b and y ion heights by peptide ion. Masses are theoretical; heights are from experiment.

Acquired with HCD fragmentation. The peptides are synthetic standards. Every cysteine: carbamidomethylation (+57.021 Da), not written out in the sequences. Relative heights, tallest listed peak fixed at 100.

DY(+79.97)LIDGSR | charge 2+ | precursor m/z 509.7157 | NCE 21
175.119   4 = y1
262.151   3 = y2
319.172   25 = y3
359.064   70 = b2
434.199   100 = y4
452.202   2 = y7++
472.148   78 = b3
547.283   52 = y5
585.232   22 = b4
660.367   54 = y6
700.259   8 = b5
903.397   1 = y7

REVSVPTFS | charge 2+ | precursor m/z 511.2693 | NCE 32
106.050   4 = y1
253.118   25 = y2
354.166   1 = y3
385.219   4 = b3
451.219   15 = y4
472.251   13 = b4
571.320   100 = b5
769.420   64 = b7
916.489   4 = b8

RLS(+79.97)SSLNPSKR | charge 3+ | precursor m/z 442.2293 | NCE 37
175.119   27 = y1
244.153   24 = y4++
270.192   15 = b2
301.174   2 = y5++
303.214   7 = y2
390.246   28 = y3
487.299   100 = y4
524.223   2 = b4
601.342   23 = y5
611.255   8 = b5
714.426   2 = y6
724.339   2 = b6
838.382   4 = b7

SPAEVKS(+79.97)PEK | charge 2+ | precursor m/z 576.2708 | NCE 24
147.113   18 = y1
185.092   33 = b2
256.129   29 = b3
373.208   61 = y3
385.172   56 = b4
484.240   100 = b5
532.755   78 = y9++
540.207   33 = y4
612.335   35 = b6
668.302   35 = y5
767.370   57 = y6
896.412   32 = y7
967.450   63 = y8
1005.429   34 = b9

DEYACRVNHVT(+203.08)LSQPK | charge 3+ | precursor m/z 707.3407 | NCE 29
147.113   3 = y1
244.166   68 = y2
245.077   39 = b2
372.224   12 = y3
408.140   14 = b3
459.256   16 = y4
479.177   2 = b4
504.714   3 = b8++
556.801   2 = y8++
572.340   17 = y5
573.243   100 = b9++
622.777   49 = b10++
821.422   8 = y12++
856.941   10 = y13++
876.467   9 = y6
894.377   6 = b7
938.473   10 = y14++
975.536   3 = y7
1008.420   25 = b8
1145.479   12 = b9
1244.548   5 = b10

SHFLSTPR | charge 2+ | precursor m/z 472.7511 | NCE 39
175.119   19 = y1
225.098   100 = b2
272.172   11 = y2
372.167   21 = b3
373.219   2 = y3
429.235   9 = y7++
460.251   18 = y4
573.336   39 = y5
720.404   76 = y6

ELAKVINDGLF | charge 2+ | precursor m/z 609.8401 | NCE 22
166.086   86 = y1
243.134   9 = b2
279.170   15 = y2
314.171   2 = b3
336.192   2 = y3
442.266   3 = b4
451.219   3 = y4
470.759   30 = b9++
527.301   24 = b10++
541.334   7 = b5
565.262   13 = y5
654.419   16 = b6
678.346   7 = y6
768.461   6 = b7
777.414   2 = y7
883.488   5 = b8
940.510   100 = b9
976.546   17 = y9
1053.594   55 = b10

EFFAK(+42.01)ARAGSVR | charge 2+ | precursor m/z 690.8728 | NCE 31
175.119   88 = y1
274.187   6 = y2
277.118   50 = b2
418.241   16 = y4
424.187   19 = b3
479.283   8 = y9++
489.278   38 = y5
495.224   7 = b4
552.817   17 = y10++
626.352   100 = y11++
665.329   7 = b5
892.468   15 = b7
1107.558   18 = b10
1206.627   50 = b11

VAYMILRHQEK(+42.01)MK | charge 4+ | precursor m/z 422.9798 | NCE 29
147.113   13 = y1
171.113   8 = b2
278.153   6 = y2
334.176   1 = b3
421.713   2 = y6++
448.259   5 = y3
452.581   4 = y10+++
499.764   6 = y7++
506.936   11 = y11+++
530.615   4 = y12+++
556.306   31 = y8++
556.805   17 = b9++
577.301   4 = y4
612.848   68 = y9++
621.327   4 = b10++
678.368   100 = y10++
705.360   2 = y5
759.900   12 = y11++
842.419   2 = y6

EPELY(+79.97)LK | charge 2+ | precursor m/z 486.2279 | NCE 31
147.113   25 = y1
227.103   4 = b2
260.197   44 = y2
421.707   23 = y6++
503.227   100 = y3
616.311   59 = y4
745.353   26 = y5
842.406   2 = y6

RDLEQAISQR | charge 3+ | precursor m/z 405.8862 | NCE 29
175.119   15 = y1
195.608   2 = y3++
252.150   4 = y4++
257.635   5 = b4++
272.135   13 = b2
303.178   8 = y2
321.664   5 = b5++
357.182   2 = b6++
385.219   35 = b3
390.210   100 = y3
503.294   59 = y4
514.262   58 = b4
574.331   40 = y5
642.321   43 = b5
702.389   5 = y6
713.358   36 = b6

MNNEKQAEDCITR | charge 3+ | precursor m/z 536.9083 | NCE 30
175.119   14 = y1
246.091   21 = b2
275.144   5 = y4++
276.167   36 = y2
309.139   6 = b5++
332.658   5 = y5++
373.169   5 = b6++
389.251   32 = y3
408.687   4 = b7++
432.698   2 = y7++
530.722   2 = b9++
549.281   56 = y4
560.774   2 = y9++
617.271   9 = b5
625.296   2 = y10++
664.308   100 = y5
682.317   16 = y11++
739.339   18 = y12++
745.330   7 = b6
793.351   60 = y6
816.367   6 = b7
864.388   63 = y7
992.447   24 = y8

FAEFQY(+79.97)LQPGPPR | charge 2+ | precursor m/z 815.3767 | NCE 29
175.119   2 = y1
219.113   17 = b2
272.172   2 = y2
348.155   18 = b3
369.224   10 = y3
426.246   6 = y4
495.224   4 = b4
523.299   100 = y5
568.268   4 = y9++
623.282   3 = b5
641.803   8 = y10++
651.357   21 = y6
764.441   19 = y7
866.312   7 = b6
979.396   5 = b7
1007.471   25 = y8
1107.455   5 = b8
1135.530   9 = y9
1282.598   14 = y10
1411.641   2 = y11

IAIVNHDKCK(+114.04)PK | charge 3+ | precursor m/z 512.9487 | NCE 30
147.113   2 = y1
185.128   19 = b2
244.166   11 = y2
486.303   2 = y3
513.761   6 = y7++
570.783   18 = y8++
620.317   34 = y9++
646.334   3 = y4
676.859   77 = y10++
712.377   100 = y11++
774.429   4 = y5
889.456   4 = y6
1026.515   4 = y7
1140.558   2 = y8